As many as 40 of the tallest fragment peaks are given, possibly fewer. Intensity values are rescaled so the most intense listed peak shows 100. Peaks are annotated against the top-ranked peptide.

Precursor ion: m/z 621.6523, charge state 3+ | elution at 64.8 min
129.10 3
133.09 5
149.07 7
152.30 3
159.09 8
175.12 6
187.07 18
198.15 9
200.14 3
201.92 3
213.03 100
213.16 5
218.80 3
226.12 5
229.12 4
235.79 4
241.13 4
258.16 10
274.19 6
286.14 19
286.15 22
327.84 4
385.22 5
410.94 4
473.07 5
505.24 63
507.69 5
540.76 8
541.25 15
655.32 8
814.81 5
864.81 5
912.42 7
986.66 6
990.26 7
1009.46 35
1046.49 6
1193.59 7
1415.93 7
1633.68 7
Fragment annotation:
- y1, 175.12
- y2, 274.19
- y5, 655.32
- y8, 912.42
- y9, 1009.46
- y9(2+), 505.24
- y10(2+), 540.76
- y11, 1193.59
- b2, 187.07
- b3, 286.14
- y3-H2O, 385.22
- int. VL, 213.16
- int. APG, 226.12
- int. EV, 229.12
- int. VW-CO, 258.16
- int. VW, 286.15
- Imm-W, 159.09
Call: EGVVWVLAPGAEHDEVR
Match confidence: 99%
Close rivals: nothing close
Error: +1.5 ppm
Matched intensity: 51%
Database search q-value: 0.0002
Protein match: Heterodisulfide reductase (THSYN_16435, A0A2K8U9W9)
Species: Candidatus Thiodictyon
Observed mass: 1861.935 Da
Residues the ladder does not order: E1-G2, V4-V6, G10-E12, H13-E15

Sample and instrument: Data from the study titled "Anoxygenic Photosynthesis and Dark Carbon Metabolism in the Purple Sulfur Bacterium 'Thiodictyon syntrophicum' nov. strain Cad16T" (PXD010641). Source organism: Candidatus Thiodictyon syntrophicum str. Cad16. Sample conditions: strain: Cad16T; genome: GCA_002813775.1; material: cells from in situ dialysis bag culture; medium: autotrophic Pfennig's medium II; setting: Lake Cadagno chemocline, in situ. Proteins were proteolysed with trypsin. Fragment spectra were generated by HCD and measured on Q Exactive.